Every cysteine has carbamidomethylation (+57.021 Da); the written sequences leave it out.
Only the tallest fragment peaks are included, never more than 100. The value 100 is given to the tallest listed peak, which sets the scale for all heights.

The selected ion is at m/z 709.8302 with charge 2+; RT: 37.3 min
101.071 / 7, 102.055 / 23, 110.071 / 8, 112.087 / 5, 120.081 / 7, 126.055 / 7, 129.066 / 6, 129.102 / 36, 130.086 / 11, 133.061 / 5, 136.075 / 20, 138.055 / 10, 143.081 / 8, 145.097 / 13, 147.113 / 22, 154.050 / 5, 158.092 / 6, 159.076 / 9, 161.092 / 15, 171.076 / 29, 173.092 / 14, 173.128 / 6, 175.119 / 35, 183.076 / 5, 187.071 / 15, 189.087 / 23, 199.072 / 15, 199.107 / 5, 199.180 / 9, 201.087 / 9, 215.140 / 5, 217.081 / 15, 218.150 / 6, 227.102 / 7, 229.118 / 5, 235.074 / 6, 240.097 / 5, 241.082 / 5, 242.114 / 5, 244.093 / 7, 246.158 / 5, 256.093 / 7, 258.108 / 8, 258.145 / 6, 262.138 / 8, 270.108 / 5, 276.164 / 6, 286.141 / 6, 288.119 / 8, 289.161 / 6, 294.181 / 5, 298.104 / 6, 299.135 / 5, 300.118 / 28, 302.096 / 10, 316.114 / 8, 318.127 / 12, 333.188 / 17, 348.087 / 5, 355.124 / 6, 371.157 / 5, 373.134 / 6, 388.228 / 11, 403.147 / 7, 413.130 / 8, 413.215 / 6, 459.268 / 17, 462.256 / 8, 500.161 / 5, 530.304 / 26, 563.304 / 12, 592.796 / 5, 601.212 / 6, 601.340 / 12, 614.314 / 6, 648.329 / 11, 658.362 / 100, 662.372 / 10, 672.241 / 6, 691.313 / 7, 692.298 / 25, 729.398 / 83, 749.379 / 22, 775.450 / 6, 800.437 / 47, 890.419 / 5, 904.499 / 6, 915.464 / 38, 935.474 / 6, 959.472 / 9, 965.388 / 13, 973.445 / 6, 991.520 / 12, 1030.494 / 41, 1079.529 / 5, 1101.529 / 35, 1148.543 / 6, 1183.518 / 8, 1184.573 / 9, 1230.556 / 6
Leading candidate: TSEADDAAGAAAAAAR [almost certain]
Cleavages seen: 13 of 15
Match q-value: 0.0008
Protein match: Junction-mediating and -regulatory protein (JMY, Q8N9B5)
Organism: Homo sapiens
Measured neutral mass: 1417.646 Da
Interpreted peaks: 658.362 (y8+); 729.398 (y9+); 800.437 (y10+); 1030.494 (y12+); 915.464 (y11+); 175.119 (y1+); 1101.529 (y13+); 171.076 (b2-H2O+); 300.118 (b3-H2O+); 530.304 (y6+); 102.055 (Imm-E); 189.087 (b2+); 459.268 (y5+); 161.092 (a2+); 199.072 (SE-H2O internal); 187.071 (AD internal); 217.081 (SE internal); 173.092 (EA-CO internal); 318.127 (b3+); 601.340 (y7+); 388.228 (y4+); 302.096 (ADD internal); 201.087 (EA internal); 159.076 (AD-CO internal); 143.081 (AA internal); 316.114 (EAD internal); 288.119 (SEA internal); 258.108 (DAA internal); 101.071 (AG-CO internal); 403.147 (SEAD internal); 672.241 (b7-H2O+); 158.092 (y1-NH3+); 129.066 (AG internal); 601.212 (b6-H2O+); 1230.556 (y14+); 373.134 (ADDA internal); 298.104 (EAD-H2O internal); 183.076 (EA-H2O internal); 371.157 (b4-H2O+); 112.087 (Imm-R-NH3); 246.158 (y2+); 270.108 (SEA-H2O internal)

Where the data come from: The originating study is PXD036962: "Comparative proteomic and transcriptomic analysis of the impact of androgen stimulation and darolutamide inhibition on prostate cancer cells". The origin of the sample is Homo sapiens. The sample: strain: VCaP; material: prostate cancer cell line. The digesting enzyme was trypsin. MS2 spectra: HCD, acquired on Q Exactive Plus.